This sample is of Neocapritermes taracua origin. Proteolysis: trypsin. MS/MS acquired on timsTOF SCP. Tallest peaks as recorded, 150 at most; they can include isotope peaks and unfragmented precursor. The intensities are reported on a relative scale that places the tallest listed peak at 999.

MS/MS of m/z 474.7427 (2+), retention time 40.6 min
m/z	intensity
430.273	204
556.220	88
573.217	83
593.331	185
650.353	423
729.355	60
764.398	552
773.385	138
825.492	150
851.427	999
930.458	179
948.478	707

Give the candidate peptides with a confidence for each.
PSNGYAAIR
Conf.: confident, 99%
Other contenders: n/a

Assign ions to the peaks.
y(4) 430.273
y(5) 593.331
y(6) 650.353
y(7) 764.398
y(8) 851.427
b(6)-NH3 573.217
p 948.478

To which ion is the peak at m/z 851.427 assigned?
Assignment for m/z 851.427: y(8), i.e. the last 8 residues (SNGYAAIR), charge 1+.

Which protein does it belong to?
Laccase BP76 (A0A0S3AND7), residues 593 to 601.

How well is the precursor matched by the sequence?
Expected m/z 474.7485; deviation -12.3 ppm.